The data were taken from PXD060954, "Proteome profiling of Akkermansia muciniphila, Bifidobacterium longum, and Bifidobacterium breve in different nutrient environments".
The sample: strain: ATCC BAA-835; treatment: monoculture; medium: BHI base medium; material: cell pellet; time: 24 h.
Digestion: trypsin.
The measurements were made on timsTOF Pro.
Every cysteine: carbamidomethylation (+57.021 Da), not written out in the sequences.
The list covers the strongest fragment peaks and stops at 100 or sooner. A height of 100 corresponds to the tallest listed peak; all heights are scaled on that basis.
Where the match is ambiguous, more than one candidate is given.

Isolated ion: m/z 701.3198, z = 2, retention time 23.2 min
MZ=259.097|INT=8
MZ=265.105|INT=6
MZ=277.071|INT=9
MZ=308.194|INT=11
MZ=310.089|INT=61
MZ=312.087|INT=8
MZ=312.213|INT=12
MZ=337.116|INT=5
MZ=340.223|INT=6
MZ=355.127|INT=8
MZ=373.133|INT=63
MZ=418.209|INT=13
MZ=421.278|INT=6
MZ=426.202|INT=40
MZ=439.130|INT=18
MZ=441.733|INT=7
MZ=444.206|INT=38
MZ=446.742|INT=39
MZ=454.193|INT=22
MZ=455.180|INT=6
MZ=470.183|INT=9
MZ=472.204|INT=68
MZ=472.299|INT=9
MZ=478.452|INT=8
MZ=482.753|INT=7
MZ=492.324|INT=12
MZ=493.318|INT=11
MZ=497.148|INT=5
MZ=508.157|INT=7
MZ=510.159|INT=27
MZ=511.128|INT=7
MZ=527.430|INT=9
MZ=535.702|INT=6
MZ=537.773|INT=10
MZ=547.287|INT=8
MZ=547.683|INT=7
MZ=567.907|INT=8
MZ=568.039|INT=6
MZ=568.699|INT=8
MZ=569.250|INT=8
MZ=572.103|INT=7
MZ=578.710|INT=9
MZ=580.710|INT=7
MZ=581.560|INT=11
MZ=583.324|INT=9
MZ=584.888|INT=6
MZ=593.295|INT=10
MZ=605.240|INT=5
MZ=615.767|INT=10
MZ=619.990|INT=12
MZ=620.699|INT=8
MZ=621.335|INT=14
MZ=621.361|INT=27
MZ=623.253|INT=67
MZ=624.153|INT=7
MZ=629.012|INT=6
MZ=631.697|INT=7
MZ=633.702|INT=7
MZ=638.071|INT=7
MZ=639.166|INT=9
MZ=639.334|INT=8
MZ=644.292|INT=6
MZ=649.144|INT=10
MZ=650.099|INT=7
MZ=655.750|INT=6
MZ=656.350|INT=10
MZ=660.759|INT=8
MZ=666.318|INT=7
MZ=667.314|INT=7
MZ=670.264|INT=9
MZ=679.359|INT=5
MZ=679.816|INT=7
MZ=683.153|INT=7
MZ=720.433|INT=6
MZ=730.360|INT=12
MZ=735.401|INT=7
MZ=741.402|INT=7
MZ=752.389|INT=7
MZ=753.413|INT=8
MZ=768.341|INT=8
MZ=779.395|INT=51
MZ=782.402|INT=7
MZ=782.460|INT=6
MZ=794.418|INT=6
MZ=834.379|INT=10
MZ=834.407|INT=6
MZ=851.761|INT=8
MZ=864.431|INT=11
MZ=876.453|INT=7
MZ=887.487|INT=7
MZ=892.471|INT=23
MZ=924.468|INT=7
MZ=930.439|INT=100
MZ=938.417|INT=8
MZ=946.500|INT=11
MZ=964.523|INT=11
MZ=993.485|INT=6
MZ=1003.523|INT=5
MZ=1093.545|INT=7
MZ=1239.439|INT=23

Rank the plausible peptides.
1. EENVPPILAEMC - 0.99

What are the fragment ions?
259.097 [b(2)] | 308.194 [int(PPI)] | 310.089 [y(2)] | 355.127 [b(3)-H2O] | 373.133 [b(3)] | 421.278 [int(PPIL)] | 439.130 [y(3)] | 444.206 [a(4)] | 454.193 [b(4)-H2O] | 455.180 [b(4)-NH3] | 472.204 [b(4)] | 510.159 [y(4)] | 569.250 [b(5)] | 605.240 [y(5)-H2O] | 621.361 [int(PPILAE)] | 623.253 [y(5)] | 666.318 [b(6)] | 779.395 [b(7)] | 892.471 [b(8)] | 930.439 [y(8)] | 946.500 [b(9)-NH3]

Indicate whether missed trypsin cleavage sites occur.
No missed sites.

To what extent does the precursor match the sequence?
The error is -4.7 ppm, given a calculated m/z of 701.3231.

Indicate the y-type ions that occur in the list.
y2, y3, y4, y5 and y8.